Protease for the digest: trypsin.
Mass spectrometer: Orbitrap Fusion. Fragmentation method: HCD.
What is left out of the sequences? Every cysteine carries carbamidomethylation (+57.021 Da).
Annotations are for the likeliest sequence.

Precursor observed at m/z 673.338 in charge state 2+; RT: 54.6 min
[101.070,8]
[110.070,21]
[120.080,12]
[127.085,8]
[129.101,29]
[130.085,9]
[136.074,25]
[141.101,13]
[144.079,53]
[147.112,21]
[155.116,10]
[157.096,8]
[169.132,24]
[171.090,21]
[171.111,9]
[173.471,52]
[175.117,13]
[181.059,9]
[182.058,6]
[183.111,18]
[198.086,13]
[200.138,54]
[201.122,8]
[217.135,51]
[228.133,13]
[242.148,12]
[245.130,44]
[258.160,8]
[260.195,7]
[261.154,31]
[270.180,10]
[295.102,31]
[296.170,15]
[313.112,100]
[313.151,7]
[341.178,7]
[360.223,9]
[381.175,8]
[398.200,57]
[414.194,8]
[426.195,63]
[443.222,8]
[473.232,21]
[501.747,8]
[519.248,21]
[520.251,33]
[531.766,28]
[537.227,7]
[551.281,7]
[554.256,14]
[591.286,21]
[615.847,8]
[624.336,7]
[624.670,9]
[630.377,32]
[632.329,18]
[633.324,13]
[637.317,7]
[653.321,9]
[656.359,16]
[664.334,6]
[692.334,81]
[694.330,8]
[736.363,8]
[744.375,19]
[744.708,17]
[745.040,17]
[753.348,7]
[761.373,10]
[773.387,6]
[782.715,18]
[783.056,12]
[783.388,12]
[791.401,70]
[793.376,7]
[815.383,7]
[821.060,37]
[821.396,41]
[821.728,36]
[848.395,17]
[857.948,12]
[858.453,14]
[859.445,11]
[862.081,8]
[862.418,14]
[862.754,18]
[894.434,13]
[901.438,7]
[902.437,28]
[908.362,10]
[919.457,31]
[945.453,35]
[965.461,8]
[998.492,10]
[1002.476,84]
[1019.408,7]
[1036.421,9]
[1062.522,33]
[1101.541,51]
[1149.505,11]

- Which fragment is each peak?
  175.12 -> y1, 519.25 -> y5, 632.33 -> y6, 761.37 -> y7, 848.40 -> y8, 945.45 -> y9, 473.23 -> y9²⁺, 1002.48 -> y10, 501.75 -> y10²⁺, 1101.54 -> y11, 551.28 -> y11²⁺, 245.13 -> b2, 217.14 -> a2, 664.33 -> precursor-H2O²⁺

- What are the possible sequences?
  IMVGPSEIGEASR
Confidence: 90%
Alternatives: none

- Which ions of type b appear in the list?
  b2.

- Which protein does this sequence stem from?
  Filamin-C (H4Q32_018069, A0ABQ8LBE8), residues 2057 to 2069 (not unique: other genes encoding it, 1).

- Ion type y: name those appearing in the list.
  y1, y5, y6, y7, y8, y9, y10 and y11.

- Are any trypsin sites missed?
  Missed cleavages: none.